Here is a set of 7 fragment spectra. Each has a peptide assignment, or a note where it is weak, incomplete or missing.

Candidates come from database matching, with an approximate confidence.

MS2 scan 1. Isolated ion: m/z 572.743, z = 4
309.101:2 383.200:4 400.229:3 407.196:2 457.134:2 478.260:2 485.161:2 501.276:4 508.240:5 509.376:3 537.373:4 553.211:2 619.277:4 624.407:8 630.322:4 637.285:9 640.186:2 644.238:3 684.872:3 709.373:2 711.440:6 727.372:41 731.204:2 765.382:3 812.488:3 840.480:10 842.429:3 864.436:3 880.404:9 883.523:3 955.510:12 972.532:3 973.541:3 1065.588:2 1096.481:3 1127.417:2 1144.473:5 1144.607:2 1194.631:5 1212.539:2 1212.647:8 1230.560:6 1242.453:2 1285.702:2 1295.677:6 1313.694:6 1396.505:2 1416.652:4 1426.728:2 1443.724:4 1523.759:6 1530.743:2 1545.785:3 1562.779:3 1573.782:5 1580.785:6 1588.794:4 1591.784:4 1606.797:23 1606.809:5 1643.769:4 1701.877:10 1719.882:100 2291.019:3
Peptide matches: {"M[Oxidation]MS[Dehydrated]HC[Carbamidomethyl]NLWDNHHPETPQR": "about even", "MM[Oxidation]S[Dehydrated]HC[Carbamidomethyl]NLWDNHHPETPQR": "less likely"}
Too few site-determining ions to place the modification firmly.
Fragment ions, taking the likeliest candidate:
* 727.372 = y6
* 1230.560 = y10
* 1144.473 = p++
* 1643.769 = y13
* 1416.652 = y11
* 630.322 = y5
* 501.276 = y4
* 383.200 = y3-NH3
* 864.436 = y7
* 400.229 = y3
* 644.238 = b10++
* 485.161 = b4
* 709.373 = y6-H2O
* 1212.539 = y10-H2O

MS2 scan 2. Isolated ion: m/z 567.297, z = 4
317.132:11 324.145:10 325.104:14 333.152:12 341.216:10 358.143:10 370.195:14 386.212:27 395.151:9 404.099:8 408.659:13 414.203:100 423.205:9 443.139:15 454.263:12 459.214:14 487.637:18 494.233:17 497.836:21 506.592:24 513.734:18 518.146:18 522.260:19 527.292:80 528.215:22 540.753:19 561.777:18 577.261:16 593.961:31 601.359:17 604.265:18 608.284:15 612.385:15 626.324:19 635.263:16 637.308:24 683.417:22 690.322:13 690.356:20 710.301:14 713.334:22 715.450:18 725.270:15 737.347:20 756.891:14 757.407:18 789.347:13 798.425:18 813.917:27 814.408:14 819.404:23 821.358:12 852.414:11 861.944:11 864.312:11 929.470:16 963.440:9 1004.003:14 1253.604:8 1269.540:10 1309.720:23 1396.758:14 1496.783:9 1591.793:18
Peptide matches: {"RQELINDSTN[Deamidated]KDHLNQVIK": "less likely"}
Fragment ions:
* 414.203 = b3
* 527.292 = b4
* 593.961 = b15+++
* 386.212 = a3
* 813.917 = y14++
* 690.356 = y12-H2O++
* 601.359 = y5
* 756.891 = y13++
* 1004.003 = b17++
* 852.414 = b7-NH3
* 861.944 = y15-NH3++

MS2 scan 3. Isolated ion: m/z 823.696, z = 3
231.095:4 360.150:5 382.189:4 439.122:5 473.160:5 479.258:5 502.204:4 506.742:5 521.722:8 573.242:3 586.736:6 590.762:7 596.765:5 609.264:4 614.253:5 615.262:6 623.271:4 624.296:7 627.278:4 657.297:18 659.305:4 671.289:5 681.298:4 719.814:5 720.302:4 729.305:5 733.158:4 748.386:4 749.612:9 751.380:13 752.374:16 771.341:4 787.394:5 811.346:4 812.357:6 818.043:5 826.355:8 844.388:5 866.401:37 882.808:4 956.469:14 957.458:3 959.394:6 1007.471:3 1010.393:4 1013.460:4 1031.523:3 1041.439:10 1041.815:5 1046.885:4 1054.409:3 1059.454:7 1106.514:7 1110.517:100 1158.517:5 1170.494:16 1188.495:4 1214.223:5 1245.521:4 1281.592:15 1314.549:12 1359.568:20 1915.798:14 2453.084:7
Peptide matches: {"HATAFEWDTEGNPFDQDIYGR": "highly likely"}
Intensity explained: 50%
Cleavage: one end was not made by the enzyme
Order taken from the database: H1-E6, W7-T9, Q16-R21
Fragment ions:
* 1110.517 = y9
* 866.401 = y7
* 1359.568 = b12
* 657.297 = b6
* 1170.494 = b10-H2O
* 1281.592 = y11
* 751.380 = y6
* 1041.439 = b9-H2O
* 1059.454 = b9
* 719.814 = b13-H2O++
* 671.289 = b12-H2O++
* 614.253 = b11-H2O++
* 1013.460 = y8
* 720.302 = b13-NH3++
* 623.271 = b11++
* 1188.495 = b10
* 1245.521 = b11

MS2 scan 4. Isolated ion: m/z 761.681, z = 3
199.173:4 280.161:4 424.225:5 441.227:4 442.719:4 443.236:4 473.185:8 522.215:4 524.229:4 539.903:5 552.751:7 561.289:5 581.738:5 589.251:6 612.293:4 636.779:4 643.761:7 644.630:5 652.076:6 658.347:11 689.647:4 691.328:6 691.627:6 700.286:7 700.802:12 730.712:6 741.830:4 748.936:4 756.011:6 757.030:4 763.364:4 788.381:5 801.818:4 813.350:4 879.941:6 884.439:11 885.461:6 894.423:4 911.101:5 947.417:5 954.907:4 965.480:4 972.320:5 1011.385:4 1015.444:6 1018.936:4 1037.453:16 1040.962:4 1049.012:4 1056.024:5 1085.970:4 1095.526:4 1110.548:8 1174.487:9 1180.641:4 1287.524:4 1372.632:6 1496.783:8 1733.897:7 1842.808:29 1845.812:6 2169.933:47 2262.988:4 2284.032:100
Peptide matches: no peptide assigned

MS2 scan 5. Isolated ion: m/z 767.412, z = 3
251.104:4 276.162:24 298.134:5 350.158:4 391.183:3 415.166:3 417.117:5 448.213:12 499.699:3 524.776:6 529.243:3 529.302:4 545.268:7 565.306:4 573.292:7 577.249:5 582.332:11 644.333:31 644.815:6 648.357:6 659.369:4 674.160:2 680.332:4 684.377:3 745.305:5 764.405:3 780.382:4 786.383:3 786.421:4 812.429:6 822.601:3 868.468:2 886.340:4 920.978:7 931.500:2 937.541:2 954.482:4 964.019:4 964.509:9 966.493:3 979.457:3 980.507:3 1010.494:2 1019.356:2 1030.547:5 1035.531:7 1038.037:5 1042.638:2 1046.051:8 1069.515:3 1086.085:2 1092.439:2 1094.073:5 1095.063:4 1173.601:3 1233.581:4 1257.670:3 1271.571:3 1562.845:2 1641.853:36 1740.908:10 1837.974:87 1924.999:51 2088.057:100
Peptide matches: {"IVYSPVAGTRPSESIVVPGN[Deamidated]TR": "about even", "IVYSPVAGTRPSESIVVPGNTR[Deamidated]": "less likely"}
Too few site-determining ions to place the modification firmly.
Fragment ions, taking the likeliest candidate:
* 2088.057 = y20
* 1837.974 = y18
* 1924.999 = y19
* 1641.853 = y16
* 644.333 = y6
* 276.162 = y2
* 448.213 = y4
* 582.332 = int. PVAGTR
* 1740.908 = y17
* 1035.531 = y20-H2O++
* 545.268 = y5
* 812.429 = y16-H2O++
* 1094.073 = y21++
* 659.369 = b6
* 954.482 = y19-NH3++
* 251.104 = int. YS

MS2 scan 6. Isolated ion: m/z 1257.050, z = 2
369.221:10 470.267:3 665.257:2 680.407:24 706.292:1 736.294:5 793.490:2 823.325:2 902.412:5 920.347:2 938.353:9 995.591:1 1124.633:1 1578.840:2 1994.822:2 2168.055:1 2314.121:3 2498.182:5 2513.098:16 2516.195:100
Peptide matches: {"TFTGLPC[Carbamidomethyl]NC[Carbamidomethyl]ADQFVPVC[Carbamidomethyl]AQN[Deamidated]GR": "about even"}
Fragment ions:
* 2513.098 = p
* 902.412 = y8
* 706.292 = y6

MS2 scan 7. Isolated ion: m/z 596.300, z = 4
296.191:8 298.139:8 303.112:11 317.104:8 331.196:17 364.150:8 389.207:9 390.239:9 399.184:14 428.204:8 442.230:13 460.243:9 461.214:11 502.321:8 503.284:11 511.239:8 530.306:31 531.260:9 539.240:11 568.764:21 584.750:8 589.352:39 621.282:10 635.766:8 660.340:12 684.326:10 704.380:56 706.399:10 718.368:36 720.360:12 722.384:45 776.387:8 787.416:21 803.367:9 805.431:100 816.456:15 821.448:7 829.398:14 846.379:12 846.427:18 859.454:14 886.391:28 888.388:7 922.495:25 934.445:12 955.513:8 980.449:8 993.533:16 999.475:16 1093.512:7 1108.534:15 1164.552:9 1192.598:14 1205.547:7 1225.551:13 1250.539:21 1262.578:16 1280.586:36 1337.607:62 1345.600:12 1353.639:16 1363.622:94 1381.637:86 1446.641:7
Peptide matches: {"LC[Carbamidomethyl]QHFEALHSGTPVTN[Deamidated]SLLEK": "almost certain"}
Intensity explained: 46%
Order taken from the database: L1-H4, F5-A7, S10-G11, P13-V14, L18-K21
Fragment ions:
* 805.431 = y7
* 1363.622 = b12-H2O
* 1381.637 = b12
* 704.380 = y6
* 589.352 = y5
* 1280.586 = b11
* 886.391 = b7
* 787.416 = y7-H2O
* 568.764 = b9++
* 1353.639 = a12
* 1262.578 = b11-H2O
* 999.475 = b8
* 539.240 = b4
* 461.214 = b12+++
* 502.321 = y4
* 1205.547 = b10-H2O

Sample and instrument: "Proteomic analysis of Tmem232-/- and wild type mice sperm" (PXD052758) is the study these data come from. Species sampled: Mus musculus. Digest: trypsin. Recorded on timsTOF Pro. Multiply charged fragments may be listed at their singly charged m/z, since the data were charge-deconvoluted.